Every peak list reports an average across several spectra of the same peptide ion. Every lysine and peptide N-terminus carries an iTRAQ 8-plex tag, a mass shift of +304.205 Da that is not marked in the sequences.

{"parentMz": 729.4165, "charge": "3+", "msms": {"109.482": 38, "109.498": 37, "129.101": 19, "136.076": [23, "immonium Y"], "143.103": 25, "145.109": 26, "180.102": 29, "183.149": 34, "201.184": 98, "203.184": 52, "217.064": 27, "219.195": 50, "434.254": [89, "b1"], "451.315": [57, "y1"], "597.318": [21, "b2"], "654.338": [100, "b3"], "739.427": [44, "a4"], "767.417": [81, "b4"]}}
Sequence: EYGLIDGVIM[Oxidation]NPLK - good
Modifications: oxidation on M10
Chemical formula: C85[13C]14H164N22[15N]2O28S
Theoretical neutral mass: 2185.2278 Da
Bonds covered: 5 of 13

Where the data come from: Sample organism: Arabidopsis thaliana. Fragmentation: HCD.